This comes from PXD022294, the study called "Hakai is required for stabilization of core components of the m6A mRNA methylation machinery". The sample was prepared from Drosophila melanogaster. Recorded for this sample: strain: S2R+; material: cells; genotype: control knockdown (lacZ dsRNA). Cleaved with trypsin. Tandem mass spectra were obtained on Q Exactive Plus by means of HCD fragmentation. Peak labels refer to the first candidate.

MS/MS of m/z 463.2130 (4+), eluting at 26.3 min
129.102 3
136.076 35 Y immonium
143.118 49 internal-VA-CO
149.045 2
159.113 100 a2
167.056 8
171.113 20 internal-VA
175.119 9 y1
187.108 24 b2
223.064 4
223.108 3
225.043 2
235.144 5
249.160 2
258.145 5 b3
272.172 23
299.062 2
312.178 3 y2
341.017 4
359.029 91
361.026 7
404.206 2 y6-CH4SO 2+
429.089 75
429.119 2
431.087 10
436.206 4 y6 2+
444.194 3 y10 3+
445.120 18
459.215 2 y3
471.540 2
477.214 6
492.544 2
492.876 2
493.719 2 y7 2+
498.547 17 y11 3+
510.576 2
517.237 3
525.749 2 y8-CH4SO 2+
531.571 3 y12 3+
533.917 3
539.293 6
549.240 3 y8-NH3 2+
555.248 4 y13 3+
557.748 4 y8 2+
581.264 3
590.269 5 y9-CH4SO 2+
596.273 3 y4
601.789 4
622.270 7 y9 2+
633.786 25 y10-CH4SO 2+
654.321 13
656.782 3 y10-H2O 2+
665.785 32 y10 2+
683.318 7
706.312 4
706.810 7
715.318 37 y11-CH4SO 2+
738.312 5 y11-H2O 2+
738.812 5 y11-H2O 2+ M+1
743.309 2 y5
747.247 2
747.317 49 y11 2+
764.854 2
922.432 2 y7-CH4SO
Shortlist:
1. SVAVYSEQDKM(+15.99)HM(+15.99)HR, 99%
PTMs: oxidation on M11 and oxidation on M13
Bonds covered: 13 of 14
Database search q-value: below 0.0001
From protein: Pyruvate carboxylase (Pcb, Q0E9E2)
Residues: 65-79
Species: Drosophila melanogaster
Residues whose order the peaks leave open: S1-V2